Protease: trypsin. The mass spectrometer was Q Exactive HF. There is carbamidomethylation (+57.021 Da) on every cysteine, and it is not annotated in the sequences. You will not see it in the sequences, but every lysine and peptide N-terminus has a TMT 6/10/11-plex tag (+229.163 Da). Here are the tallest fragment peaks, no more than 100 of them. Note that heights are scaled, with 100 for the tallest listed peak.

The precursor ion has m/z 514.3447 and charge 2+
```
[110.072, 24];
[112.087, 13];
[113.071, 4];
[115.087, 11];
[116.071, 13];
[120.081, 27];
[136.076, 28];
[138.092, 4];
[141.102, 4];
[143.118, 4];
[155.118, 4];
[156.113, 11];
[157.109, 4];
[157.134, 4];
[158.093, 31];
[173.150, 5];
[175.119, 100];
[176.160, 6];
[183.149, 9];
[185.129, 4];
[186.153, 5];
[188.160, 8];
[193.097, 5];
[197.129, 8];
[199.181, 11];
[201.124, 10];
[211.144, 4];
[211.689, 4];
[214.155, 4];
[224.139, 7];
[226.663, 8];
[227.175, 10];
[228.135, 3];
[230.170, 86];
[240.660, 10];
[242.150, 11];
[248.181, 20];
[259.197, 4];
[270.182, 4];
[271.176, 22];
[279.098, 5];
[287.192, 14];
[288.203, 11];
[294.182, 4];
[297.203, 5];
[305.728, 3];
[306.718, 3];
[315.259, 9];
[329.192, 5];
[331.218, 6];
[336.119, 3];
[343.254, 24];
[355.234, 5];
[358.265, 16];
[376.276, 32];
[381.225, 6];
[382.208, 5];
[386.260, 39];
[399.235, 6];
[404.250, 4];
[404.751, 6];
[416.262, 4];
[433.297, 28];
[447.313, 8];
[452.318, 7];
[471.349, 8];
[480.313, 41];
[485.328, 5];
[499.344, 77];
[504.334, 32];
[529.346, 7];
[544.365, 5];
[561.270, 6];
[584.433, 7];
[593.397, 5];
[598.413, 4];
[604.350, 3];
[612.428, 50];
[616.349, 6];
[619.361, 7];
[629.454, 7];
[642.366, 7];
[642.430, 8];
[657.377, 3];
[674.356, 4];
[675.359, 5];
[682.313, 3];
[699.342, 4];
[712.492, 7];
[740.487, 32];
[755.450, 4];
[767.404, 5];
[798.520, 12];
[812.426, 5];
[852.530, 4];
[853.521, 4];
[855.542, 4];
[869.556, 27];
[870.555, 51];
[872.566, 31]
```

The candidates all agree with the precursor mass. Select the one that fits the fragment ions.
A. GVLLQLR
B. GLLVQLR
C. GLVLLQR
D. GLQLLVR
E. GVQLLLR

A (GVLLQLR). Looking at matched b and y ions, we get 10 for A, 6 for B, 6 for C, 2 for D and 6 for E.

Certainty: almost certain, 99%
Matched peaks:
  175.12 y1
  288.20 y2
  416.26 y3
  529.35 y4
  642.43 y5
  287.19 b1
  386.26 b2
  499.34 b3
  612.43 b4
  740.49 b5
  157.11 y1-H2O
  158.09 y1-NH3
  271.18 y2-NH3
  399.24 y3-NH3
  259.20 a1
  358.27 a2
  471.35 a3
  584.43 a4
  712.49 a5
  355.23 internal LLQ
  112.09 imm(R-NH3)
  230.17 whole tag